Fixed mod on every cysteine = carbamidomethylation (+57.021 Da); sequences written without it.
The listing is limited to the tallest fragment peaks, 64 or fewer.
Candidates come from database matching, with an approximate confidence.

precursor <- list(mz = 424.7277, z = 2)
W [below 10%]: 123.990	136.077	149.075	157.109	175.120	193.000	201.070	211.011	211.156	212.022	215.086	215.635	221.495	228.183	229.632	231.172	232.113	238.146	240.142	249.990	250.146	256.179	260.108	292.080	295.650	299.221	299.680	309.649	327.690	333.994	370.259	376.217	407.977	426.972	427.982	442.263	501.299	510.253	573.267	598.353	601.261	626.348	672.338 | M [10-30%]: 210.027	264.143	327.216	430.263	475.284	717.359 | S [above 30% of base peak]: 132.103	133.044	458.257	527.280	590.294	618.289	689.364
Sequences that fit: {"RVAMCVL": "probable, 95%"}
Calculated monoisotopic mass: 847.4408 Da
Error: +0.0 ppm
Matched intensity: 72%
Backbone bonds with an ion: 5 of 6
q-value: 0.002
Peptide ends: one end was not made by the enzyme
Assignments: 132.103 y1, 133.044 imm(C(cam)), 228.183 a2, 229.632 b4^2, 231.172 y2, 232.113 int(CV-28), 256.179 b2, 260.108 int(CV), 292.080 int(MC), 299.221 a3, 309.649 b5^2, 327.216 b3, 430.263 a4, 458.257 b4, 590.294 a5, 601.261 b5-17, 618.289 b5, 689.364 a6, 717.359 b6

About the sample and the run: Proteolysis: trypsin. The mass spectrometer used was Orbitrap Exploris 480, with HCD as the fragmentation method.